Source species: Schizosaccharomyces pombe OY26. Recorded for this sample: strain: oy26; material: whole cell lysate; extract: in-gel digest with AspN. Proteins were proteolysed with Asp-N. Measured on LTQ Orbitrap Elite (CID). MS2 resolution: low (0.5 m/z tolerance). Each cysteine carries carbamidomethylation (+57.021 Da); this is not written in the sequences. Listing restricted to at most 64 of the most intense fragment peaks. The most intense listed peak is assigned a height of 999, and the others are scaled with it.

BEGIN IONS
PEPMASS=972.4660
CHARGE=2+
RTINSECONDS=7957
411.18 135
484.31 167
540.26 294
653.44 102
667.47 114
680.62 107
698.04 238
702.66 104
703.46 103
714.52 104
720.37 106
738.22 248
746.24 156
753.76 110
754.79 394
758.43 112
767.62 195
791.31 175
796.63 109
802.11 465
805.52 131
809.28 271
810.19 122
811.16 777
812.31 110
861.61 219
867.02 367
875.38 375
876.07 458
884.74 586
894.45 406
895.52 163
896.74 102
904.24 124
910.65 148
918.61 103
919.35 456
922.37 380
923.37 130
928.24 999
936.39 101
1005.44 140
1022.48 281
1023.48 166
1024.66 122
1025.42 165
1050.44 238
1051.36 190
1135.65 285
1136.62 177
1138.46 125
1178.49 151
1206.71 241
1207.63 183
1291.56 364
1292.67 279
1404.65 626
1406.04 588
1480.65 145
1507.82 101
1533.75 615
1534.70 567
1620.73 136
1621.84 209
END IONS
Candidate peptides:
- DYGEDSAALQKLLESFSA (very high)
PTMs: none
Chemical formula: C85H130N20O32
Calculated monoisotopic mass: 1942.9160 Da
Error: +0.7 ppm
Matched intensity: 48%
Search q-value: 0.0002
From protein: Small ribosomal subunit protein eS12A (rps1201, O14062)
Residues: 128-145
Organism: Schizosaccharomyces pombe
Neutral mass: 1942.917 Da
Order taken from the database: D1-A7, F16-A18
Marked peaks:
- 411.18: y4
- 540.26: y5
- 653.44: y6
- 738.22: b7
- 791.31: b8-H2O
- 809.28: b8
- 810.19: b8 isotope
- 811.16: b15++
- 894.45: y8
- 895.52: y8 isotope
- 922.37: b9
- 923.37: b9 isotope
- 1022.48: y9
- 1023.48: y9 isotope
- 1050.44: b10
- 1051.36: b10 isotope
- 1135.65: y10
- 1136.62: y10 isotope
- 1178.49: b11
- 1206.71: y11
- 1207.63: y11 isotope
- 1291.56: b12
- 1292.67: b12 isotope
- 1404.65: b13
- 1533.75: b14
- 1534.70: b14 isotope
- 1620.73: b15